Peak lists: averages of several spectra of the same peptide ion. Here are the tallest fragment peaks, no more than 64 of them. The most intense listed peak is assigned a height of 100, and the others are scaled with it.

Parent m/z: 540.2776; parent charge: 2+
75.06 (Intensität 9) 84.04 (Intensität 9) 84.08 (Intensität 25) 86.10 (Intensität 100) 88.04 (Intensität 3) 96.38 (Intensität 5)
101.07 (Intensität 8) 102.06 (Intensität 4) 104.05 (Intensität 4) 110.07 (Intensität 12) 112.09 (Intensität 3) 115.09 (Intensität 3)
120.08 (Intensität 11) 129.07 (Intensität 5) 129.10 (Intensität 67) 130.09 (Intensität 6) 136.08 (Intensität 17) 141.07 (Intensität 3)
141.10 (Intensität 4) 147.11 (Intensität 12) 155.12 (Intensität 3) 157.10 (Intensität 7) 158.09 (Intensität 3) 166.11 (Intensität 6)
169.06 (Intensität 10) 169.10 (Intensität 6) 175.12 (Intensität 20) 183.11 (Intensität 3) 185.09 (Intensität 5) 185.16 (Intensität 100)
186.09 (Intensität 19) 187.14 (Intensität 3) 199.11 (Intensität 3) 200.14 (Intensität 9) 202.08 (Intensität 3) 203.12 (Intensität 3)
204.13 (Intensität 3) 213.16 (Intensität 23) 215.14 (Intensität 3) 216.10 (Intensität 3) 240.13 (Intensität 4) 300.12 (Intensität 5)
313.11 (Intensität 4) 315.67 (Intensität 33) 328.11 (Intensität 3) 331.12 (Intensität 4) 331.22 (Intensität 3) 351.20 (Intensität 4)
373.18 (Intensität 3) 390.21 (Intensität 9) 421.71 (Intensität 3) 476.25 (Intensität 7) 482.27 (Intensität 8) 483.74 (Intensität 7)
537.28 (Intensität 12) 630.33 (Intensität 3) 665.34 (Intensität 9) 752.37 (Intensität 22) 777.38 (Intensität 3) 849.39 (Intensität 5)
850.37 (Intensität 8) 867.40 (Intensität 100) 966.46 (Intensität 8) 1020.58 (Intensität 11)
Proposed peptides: {"LVN[+0.9840]SQFSQR": 0.99}
PTMs: deamidation on N3
Chemical formula: C46H74N14O16
Calculated monoisotopic mass: 1078.5407 Da
Explained intensity: 57%
Protein match: Metalloprotease LoiP (loiP, P25894)
Species: Escherichia coli
What each peak is: Q-NH3 immonium 84.04; L/I immonium 86.10; Q immonium 101.07; R-NH3 immonium 112.09; F immonium 120.08; y1-NH3 158.09; y1 175.12; a2 185.16; b2 213.16; internal SQ 216.10; internal N[+0.9840]SQ-H2O 313.11; internal N[+0.9840]SQ 331.12; y3-NH3 373.18; y3 390.21; y8++ 483.74; y4 537.28; y5 665.34; y6 752.37; b7 777.38; y7-NH3 850.37; y7 867.40; y8 966.46

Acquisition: Sample species: Escherichia coli. Fragmentation by HCD.